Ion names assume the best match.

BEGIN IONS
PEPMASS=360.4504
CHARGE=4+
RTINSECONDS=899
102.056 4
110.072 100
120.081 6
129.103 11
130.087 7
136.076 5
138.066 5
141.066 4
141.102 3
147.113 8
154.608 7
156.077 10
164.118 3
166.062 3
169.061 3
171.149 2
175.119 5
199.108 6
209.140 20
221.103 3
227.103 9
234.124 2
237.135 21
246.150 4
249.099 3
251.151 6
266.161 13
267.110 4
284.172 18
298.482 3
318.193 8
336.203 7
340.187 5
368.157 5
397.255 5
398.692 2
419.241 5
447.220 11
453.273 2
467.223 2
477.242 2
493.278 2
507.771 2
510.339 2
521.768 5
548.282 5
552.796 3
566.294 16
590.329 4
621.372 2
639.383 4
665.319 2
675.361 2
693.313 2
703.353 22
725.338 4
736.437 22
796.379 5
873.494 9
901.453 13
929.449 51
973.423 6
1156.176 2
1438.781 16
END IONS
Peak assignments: y1 +K at 147.113 | y2 +H at 284.172 | y3 +I at 397.255 | y4 +I at 510.339 | y5 +E at 639.383 | y6 +P at 736.437 | y6 3+ at 246.150 | y7 +H at 873.494 | b2 +HV at 237.135 | b3 +V at 336.203 | b5 +TE at 566.294 | b6 +H at 703.353 | b8 +PE at 929.449 | b9 2+ +I at 521.768 | y1-H2O at 129.103 | y1-NH3 at 130.087 | y2-H2O at 266.161 | y5-H2O at 621.372 | b3-H2O at 318.193 | b4-H2O at 419.241 | b5-H2O at 548.282 | a2 at 209.140 | a6 at 675.361 | a8 at 901.453 | prec at 1438.781 | internal PE-CO at 199.108 | internal PE at 227.103 | internal EH-H2O at 249.099 | internal IH at 251.151 | internal EH at 267.110 | internal PEI at 340.187 | internal TEH at 368.157 | internal PEII at 453.273 | internal VTEH at 467.223 | internal EIIH at 493.278 | internal PEIIH at 590.329 | immonium E at 102.056 | immonium H at 110.072
First choice: HVVTEHPEIIHK (almost certain, 99%)
Elemental formula: C65H103N19O18
Calculated mass: 1437.7728 Da
Precursor mass error: -0.2 ppm
Intensity explained: 81%
Backbone bonds with an ion: 9 of 11
Source protein: Stretchresponsive fibronectin protein type 3, putative (ACA1_398080, L8HCC4)
Protein positions: 111-122
Species: Acanthamoeba castellanii

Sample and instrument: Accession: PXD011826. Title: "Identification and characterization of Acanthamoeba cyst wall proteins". Sample species: Acanthamoeba castellanii str. Neff. Proteomic identification of cyst wall proteins of Acanthamoeba castellanii from purified mature cyst walls. Biological replicates were digested in solution or in gel with trypsin or chymotrypsin and analysed by LC-MS/MS to identify lectin families. Conditions of this sample: strain: Neff; material: purified mature cyst walls. Protein cleavage by trypsin.